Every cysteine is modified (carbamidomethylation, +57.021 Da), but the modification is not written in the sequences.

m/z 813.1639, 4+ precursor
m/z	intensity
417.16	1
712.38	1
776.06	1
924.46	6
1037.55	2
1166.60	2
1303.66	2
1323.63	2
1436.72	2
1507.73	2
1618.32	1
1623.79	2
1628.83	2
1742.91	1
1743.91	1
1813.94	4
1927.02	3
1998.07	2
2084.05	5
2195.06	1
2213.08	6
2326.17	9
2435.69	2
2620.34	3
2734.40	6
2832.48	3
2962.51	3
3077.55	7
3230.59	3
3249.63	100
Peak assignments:
y5	712.38
y7 +PD	924.46
y8 +L	1037.55
y9 +E	1166.60
y10 +H	1303.66
y15	1742.91
y16 +A	1813.94
y17 +L	1927.02
y18 +A	1998.07
y24	2734.40
y26 +EV	2962.51
y27 +D	3077.55
b4	417.16
b12	1323.63
b13 +L	1436.72
b14 +A	1507.73
b20	2084.05
b21 +E	2213.08
b22 +L	2326.17
b22^3+	776.06
b21-18	2195.06
p	3249.63
y15 iso1	1743.91
Hits:
1. TADEVINDKEHALAATGPIHELPDYNFIR (good, 90%)
PTMs: none
Chemical formula: C144H221N39O47
Precursor error: +5.0 ppm
Share of listed intensity explained: 91%
Precursor neutral mass: 3248.626 Da
Order not fixed by the main ion series: T1-A2, I6-H11, A15-I19, P23-D24, Y25-R29

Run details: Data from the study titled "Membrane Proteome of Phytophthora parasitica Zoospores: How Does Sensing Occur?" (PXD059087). The biological material was derived from Phytophthora nicotianae. Conditions of this sample: material: zoospore flagella membrane fraction; time: zoospore stage; medium: V8 liquid medium, then 2% water agar for 7 days, zoospores released in water; extract: membrane-enriched (Mem-PER), SDS-PAGE gel band in-gel tryptic digest. Peptides were produced with trypsin as the protease. Instrument used: timsTOF Pro.